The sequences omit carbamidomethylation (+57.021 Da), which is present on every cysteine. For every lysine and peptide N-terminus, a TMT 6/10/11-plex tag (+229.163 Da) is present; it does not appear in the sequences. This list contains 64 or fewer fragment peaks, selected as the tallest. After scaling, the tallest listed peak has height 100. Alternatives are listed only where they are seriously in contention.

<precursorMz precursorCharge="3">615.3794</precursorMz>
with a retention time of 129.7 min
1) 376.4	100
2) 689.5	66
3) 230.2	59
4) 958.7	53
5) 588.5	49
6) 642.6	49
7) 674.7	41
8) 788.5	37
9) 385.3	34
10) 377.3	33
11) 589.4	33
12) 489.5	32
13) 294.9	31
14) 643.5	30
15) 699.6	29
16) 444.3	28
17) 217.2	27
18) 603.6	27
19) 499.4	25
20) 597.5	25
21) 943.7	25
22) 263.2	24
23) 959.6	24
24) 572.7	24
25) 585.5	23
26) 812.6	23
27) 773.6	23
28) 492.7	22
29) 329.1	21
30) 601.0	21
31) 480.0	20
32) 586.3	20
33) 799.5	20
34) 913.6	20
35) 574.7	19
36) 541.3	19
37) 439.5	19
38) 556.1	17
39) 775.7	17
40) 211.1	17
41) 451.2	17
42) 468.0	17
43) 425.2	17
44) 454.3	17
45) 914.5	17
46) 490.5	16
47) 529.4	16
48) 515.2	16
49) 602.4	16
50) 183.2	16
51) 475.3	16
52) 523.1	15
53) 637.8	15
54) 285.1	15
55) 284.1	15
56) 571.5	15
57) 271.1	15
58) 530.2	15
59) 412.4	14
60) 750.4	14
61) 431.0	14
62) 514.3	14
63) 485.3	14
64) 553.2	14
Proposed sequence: GSSIDVLGIVANLK [very high]
Mods: only the fixed ones; Elemental formula: C77[13C]8H148N18[15N]2O24; Error: -1.1 ppm; Bonds covered: 10 of 13; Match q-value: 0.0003; Source protein: Beta/gamma crystallin domain-containing protein 1 (CRYBG1, Q9Y4K1); Location: 1741-1754; Stretches of unproven order: G1-I4
Matched peaks: y1 = 376.4, y1 M+1 = 377.3, b8^2+ = 480.0, y2 = 489.5, y8^2+ = 529.4, b4 = 574.7, y3-H2O = 585.5, y3 = 603.6, y4 = 674.7, b5 = 689.5, y5 = 773.6, b6 = 788.5, y7 = 943.7, b8 = 958.7, b8 M+1 = 959.6

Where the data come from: The sample was obtained from Homo sapiens. Digestion: trypsin. Instrument and fragmentation method: Orbitrap Fusion, HCD. MS2 resolution: low (0.5 m/z tolerance).